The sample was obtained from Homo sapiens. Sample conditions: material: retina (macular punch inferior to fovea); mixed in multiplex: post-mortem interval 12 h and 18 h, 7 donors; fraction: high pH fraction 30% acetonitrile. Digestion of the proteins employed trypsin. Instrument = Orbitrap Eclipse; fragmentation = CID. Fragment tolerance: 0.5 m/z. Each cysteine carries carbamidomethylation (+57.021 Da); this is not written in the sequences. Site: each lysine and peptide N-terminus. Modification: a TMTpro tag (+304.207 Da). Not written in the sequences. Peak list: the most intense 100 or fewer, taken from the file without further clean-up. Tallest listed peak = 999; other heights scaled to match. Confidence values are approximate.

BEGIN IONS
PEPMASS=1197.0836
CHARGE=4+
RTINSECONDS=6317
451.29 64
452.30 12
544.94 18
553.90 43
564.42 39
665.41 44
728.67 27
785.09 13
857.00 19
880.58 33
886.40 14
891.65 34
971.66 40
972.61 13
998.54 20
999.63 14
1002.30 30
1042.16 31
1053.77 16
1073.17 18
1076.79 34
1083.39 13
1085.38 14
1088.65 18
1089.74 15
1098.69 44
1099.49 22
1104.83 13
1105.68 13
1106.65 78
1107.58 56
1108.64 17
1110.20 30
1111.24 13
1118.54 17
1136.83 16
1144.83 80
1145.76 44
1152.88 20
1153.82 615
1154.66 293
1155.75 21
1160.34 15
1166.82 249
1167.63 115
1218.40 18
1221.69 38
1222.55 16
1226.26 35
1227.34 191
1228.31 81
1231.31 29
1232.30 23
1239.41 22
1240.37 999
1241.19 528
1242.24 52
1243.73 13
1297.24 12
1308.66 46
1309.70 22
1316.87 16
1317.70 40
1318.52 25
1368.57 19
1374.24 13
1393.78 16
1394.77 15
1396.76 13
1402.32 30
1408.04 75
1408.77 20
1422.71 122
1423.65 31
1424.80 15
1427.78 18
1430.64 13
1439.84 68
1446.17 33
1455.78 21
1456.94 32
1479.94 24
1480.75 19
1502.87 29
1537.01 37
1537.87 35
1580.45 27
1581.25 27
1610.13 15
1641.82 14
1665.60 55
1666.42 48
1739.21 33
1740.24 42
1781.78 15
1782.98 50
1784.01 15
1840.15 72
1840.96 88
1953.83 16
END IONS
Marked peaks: y1 (451.29); y2 (564.42); y3 (665.41); y5 (880.58); y7 (1106.65); y7(2+) (553.90); y8 (1221.69); y9 (1308.66); y10 (1455.78); y15(2+) (971.66); y19(2+) (1153.82); y20(2+) (1227.34); y25(2+) (1502.87); y25(3+) (1002.30); b17(2+) (1166.82); b18(2+) (1240.37); b20(2+) (1317.70); b22(2+) (1422.71); b28(2+) (1739.21); b29(2+) (1782.98); y19-H2O(2+) (1144.83); y1+i (452.30); y7+i (1107.58); y8+i (1222.55); y9+i (1309.70)
Likeliest peptide: YVGFDSWDMYNVGEHN[Deamidated]LFPGPIDNSGLFSDPESQTLK
Match confidence: moderate
Other contenders: YVGFDSWDMYN[Deamidated]VGEHNLFPGPIDNSGLFSDPESQTLK, very low; YVGFDSWDMYNVGEHNLFPGPIDN[Deamidated]SGLFSDPESQTLK, very low
Positional isomers that this scan does not fully resolve.
Observed mass: 4784.305 Da